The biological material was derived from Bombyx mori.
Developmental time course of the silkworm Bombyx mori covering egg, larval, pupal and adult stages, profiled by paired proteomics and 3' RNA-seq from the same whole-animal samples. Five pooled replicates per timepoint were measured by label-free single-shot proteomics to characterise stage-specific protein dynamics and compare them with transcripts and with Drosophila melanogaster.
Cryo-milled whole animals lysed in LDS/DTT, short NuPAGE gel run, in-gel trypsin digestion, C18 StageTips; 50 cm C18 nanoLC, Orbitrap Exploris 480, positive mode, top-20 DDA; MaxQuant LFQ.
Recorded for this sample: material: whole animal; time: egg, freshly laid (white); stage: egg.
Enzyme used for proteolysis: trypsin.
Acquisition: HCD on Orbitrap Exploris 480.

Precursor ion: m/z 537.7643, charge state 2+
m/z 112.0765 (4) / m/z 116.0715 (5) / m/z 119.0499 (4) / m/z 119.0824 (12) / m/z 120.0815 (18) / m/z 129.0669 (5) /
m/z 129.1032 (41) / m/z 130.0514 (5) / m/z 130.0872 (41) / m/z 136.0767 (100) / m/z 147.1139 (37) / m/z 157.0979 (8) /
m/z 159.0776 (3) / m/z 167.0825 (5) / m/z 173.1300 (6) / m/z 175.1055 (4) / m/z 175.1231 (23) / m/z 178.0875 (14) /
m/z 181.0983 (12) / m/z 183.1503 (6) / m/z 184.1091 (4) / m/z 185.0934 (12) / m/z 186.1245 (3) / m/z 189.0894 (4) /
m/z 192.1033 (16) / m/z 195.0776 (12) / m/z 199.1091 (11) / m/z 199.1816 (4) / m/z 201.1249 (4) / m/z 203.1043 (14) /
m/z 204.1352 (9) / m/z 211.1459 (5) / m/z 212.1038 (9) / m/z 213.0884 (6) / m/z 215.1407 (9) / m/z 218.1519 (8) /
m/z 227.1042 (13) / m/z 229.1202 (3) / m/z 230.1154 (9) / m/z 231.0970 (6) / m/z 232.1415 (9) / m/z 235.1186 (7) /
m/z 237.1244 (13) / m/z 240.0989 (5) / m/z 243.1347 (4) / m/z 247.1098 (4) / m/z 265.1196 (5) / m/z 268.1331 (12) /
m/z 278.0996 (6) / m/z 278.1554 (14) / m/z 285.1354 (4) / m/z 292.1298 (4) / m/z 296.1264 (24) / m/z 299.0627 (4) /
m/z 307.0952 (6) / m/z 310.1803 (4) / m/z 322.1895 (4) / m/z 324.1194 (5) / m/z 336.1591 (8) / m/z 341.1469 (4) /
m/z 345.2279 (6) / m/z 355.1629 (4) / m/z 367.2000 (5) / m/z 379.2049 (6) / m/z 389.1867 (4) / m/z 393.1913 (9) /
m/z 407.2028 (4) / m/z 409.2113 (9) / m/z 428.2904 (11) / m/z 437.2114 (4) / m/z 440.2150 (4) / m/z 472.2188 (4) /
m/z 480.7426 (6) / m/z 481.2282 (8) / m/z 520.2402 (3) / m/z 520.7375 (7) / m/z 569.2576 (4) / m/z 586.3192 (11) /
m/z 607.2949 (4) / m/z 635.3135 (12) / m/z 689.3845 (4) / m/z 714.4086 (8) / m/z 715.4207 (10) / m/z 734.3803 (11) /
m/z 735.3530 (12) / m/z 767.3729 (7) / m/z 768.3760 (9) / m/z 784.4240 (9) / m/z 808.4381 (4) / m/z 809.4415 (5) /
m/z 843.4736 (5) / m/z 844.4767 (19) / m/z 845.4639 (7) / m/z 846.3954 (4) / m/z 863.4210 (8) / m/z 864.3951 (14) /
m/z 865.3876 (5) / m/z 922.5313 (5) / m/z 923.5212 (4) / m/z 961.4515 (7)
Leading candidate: NPEVVEEMK, very strong
Modifications: none
Chemical formula: C45H75N11O17S
Precursor mass error: +7.2 ppm
Share of listed intensity explained: 24%
Bond coverage: 7 of 8
Measured neutral mass: 1073.514 Da
Order not shown by the fragments: V5-E6
Ion assignments:
  129.1032 y1-H2O
  130.0872 y1-NH3
  147.1139 y1
  184.1091 a2
  195.0776 b2-NH3
  212.1038 b2
  278.1554 y2
  324.1194 b3-NH3
  341.1469 b3
  389.1867 y3-H2O
  407.2028 y3
  440.2150 b4
  472.2188 y8-NH3 2+
  480.7426 y8 2+
  635.3135 y5
  734.3803 y6
  846.3954 y7-NH3
  863.4210 y7